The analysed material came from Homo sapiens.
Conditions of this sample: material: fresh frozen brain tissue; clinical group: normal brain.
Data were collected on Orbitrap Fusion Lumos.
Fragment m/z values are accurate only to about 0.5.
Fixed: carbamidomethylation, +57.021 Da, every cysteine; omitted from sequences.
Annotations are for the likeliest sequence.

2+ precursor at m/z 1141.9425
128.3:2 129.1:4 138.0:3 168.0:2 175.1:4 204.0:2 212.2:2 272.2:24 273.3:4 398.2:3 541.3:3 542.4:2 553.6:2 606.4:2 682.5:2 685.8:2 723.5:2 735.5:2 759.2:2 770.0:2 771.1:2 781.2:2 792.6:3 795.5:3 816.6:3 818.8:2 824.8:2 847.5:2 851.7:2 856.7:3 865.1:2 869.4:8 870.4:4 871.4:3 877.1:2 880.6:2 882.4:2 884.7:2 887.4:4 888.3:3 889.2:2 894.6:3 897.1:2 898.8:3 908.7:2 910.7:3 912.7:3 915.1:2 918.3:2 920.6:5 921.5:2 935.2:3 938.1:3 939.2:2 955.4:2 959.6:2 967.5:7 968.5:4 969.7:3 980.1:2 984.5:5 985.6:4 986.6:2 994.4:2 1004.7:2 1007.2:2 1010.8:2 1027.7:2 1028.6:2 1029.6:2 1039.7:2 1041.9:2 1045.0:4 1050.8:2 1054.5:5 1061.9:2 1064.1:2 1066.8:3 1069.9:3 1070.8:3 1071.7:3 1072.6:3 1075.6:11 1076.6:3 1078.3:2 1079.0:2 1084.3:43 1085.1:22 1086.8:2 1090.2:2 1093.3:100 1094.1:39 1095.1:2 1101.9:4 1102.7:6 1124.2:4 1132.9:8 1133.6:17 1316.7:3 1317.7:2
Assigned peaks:
* 175.1 = y1
* 272.2 = y2
* 781.2 = y6
* 967.5 = y8
* 1316.7 = b13
* 398.2 = y4-H3PO4
* 869.4 = y8-H3PO4
* 984.5 = y9-H3PO4
* 1054.5 = b11-H2O
* 1093.3 = precursor-H3PO4^2+
* 1132.9 = precursor-H2O^2+
* 870.4 = y8-H3PO4 isotope
* 968.5 = y8 isotope
* 1317.7 = b13 isotope
Best hit: ESEAGTGSSEHEDGEREGS(ph)PR
Conf.: 99%
Modifications: phosphorylation on S19
Chemical formula: C84H132N29O44P
Theoretical neutral mass: 2281.8721 Da
Precursor mass error: -0.7 ppm
Bond coverage: 4 of 20
Source protein: DmX-like protein 2 (DMXL2, Q8TDJ6)
Organism: Homo sapiens
Measured neutral mass: 2281.870 Da